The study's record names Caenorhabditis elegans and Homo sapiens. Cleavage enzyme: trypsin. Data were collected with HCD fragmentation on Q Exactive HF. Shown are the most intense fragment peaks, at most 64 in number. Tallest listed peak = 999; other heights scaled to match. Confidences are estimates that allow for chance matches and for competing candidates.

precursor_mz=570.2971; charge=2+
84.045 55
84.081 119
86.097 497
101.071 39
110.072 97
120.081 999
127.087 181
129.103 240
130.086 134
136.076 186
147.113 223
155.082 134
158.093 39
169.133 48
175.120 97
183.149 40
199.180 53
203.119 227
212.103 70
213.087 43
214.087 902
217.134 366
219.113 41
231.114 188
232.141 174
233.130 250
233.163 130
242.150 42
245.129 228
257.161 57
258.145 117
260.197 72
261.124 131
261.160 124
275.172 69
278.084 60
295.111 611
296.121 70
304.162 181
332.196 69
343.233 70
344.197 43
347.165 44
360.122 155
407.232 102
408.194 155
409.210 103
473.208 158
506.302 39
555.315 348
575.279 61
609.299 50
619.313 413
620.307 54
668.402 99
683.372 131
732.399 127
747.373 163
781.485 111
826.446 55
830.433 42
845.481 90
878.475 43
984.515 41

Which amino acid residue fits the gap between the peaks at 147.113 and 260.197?
It works out to 113.084, which fits leucine or isoleucine (L/I) (residue mass 113.084).

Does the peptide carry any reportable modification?
Yes. To report: oxidation on M2 and oxidation on M7.

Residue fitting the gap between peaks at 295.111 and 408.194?
Gap of 113.083 observed, consistent with residue mass 113.084 for leucine or isoleucine (L/I).

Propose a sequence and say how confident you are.
FM(+15.99)ILPDM(+15.99)LK
How sure: high, 99%

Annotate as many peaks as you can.
120.08: immonium F
295.11: b2
86.10: immonium L/I
619.31: y5
555.32: y5-CH4SO
129.10: y1-H2O
147.11: y1
231.11: b2-CH4SO
473.21: int(LPDM(+15.99))
360.12: int(PDM(+15.99))
408.19: b3
130.09: y1-NH3
732.40: y6
84.08: immonium K-NH3
781.49: y7-CH4SO
407.23: y3
668.40: y6-CH4SO
845.48: y7
260.20: y2
343.23: y3-CH4SO
344.20: b3-CH4SO

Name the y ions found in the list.
y1, y2, y3, y5, y6 and y7.

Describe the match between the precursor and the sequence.
We calculate m/z 570.2956, so the error is +2.6 ppm.

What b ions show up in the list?
b2 and b3.

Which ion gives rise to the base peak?
m/z 120.081 is immonium F: the immonium ion of phenylalanine.